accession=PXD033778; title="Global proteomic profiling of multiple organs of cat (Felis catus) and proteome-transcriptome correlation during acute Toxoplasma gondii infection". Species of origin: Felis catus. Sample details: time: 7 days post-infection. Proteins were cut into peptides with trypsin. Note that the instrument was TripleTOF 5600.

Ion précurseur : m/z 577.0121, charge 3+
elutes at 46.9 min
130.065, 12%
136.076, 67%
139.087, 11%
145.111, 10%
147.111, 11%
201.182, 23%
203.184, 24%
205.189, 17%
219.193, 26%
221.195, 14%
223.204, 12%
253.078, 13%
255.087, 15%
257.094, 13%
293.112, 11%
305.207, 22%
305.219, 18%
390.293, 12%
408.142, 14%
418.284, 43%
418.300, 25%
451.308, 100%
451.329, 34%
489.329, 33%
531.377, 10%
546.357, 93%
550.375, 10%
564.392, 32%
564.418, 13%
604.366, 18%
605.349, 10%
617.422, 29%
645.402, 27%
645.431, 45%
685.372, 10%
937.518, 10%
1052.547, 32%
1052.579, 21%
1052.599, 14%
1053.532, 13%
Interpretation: [iTRAQ8plex]-IAGVYEDLLK[iTRAQ8plex]
Confidence: 99%
Modifications: an iTRAQ 8-plex tag on the N-terminus and an iTRAQ 8-plex tag on K10
Monoisotopic mass: 1728.0283 Da
Precursor error: -8.0 ppm
Bond coverage: 8 of 9
Source protein: Albumin domain-containing protein (AFM, A0ABI7XFI2)
Position in protein: 373-382
Neutral mass: 1728.014 Da
Matched peaks:
136.076: immonium Y
305.207: intact tag
390.293: a1
418.300: b1
451.308: y1
489.329: b2
546.357: b3
564.392: y2
617.422: a4
645.431: b4
937.518: b6
1052.547: b7